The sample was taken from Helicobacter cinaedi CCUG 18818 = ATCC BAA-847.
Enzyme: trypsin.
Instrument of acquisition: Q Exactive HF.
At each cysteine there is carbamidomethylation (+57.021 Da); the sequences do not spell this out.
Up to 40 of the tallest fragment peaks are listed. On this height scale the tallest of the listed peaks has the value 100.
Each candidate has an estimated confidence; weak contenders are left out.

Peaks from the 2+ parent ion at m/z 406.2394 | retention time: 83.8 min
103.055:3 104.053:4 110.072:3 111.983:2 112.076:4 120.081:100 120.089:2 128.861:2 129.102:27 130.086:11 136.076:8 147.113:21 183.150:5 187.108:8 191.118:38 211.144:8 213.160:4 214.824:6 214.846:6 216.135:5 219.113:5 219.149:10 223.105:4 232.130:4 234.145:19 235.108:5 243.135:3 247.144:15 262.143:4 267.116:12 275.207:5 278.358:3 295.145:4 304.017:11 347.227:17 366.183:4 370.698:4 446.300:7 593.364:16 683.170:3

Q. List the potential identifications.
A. AFFVLSK
Match confidence: 0.99

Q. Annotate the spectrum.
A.
imm. F	120.08
y1-18	129.10
y1-17	130.09
y1	147.11
a2	191.12
internal VL	213.16
y2-18	216.14
b2	219.11
internal FV-28	219.15
y2	234.15
internal FV	247.14
internal FF	295.15
y3	347.23
b3	366.18
y4	446.30
y5	593.36

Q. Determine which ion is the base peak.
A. m/z 120.081 = imm. F; the immonium ion of phenylalanine.